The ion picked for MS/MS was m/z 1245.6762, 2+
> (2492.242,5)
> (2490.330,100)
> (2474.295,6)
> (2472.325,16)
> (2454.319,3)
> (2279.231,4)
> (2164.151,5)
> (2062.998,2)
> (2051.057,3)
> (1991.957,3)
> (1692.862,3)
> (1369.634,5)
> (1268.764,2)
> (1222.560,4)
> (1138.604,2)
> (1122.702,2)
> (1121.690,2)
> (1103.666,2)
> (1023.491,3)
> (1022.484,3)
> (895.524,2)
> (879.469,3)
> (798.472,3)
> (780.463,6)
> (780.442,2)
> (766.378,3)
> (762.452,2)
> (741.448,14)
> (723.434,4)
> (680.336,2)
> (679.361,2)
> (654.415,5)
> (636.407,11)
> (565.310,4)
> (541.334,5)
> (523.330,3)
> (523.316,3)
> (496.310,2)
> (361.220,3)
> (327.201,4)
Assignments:
  361.220 y3
  565.310 y5
  679.361 y6
  766.378 y7
  879.469 y8
  1222.560 y12
  1369.634 y13
  1692.862 y16
  2051.057 y20
  2164.151 y21
  327.201 b3
  541.334 b5
  654.415 b6
  741.448 b7
  798.472 b8
  895.524 b9
  1121.690 b11
  1268.764 b12
  523.330 b5-H2O
  636.407 b6-H2O
  723.434 b7-H2O
  780.463 b8-H2O
  1103.666 b11-H2O
  2490.330 prec
  1122.702 b11 iso1
Assignment: NVLLTLSGPLLFNGGDLSNGFSVR
Confidence: 0.99
Alternatives: none
Modified residues: none
Elemental formula: C112H180N30O34
Calculated mass: 2489.3278 Da
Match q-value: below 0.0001
Species: Chryseobacterium nematophagum
Observed mass: 2489.338 Da
Order not fixed by the main ion series: N1-L3, N13-D16, G20-F21, S22-R24

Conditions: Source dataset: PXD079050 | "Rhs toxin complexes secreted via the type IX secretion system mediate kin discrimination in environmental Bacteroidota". The biological material was derived from Chryseobacterium nematophagum. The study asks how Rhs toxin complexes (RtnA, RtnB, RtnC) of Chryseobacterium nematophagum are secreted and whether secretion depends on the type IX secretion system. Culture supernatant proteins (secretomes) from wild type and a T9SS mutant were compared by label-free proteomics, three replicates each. Sample details: material: culture supernatant (secreted proteins); genotype: wild type; time: overnight culture; extract: TCA precipitation. The peptides result from digestion with trypsin. Instrument: timsTOF HT.